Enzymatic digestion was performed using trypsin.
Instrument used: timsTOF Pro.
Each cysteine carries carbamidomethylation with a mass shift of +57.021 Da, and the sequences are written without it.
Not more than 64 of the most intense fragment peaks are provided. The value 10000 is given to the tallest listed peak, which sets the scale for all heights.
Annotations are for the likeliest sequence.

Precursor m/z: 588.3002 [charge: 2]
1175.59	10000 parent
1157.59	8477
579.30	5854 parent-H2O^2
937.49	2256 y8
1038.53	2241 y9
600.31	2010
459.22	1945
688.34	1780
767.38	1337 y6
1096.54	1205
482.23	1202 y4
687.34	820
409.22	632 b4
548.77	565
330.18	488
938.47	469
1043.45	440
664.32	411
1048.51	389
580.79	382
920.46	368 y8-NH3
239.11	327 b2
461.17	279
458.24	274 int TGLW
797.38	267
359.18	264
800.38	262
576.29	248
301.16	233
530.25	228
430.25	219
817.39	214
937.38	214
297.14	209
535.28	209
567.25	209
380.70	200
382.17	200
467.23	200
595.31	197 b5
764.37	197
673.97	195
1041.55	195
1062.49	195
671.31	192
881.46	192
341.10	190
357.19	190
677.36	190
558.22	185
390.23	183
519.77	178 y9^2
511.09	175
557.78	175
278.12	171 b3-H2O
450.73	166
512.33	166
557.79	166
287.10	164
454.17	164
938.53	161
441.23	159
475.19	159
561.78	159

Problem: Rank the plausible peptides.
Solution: HTGLWVSGYR 0.99

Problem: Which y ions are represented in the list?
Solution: y4, y6, y8 and y9.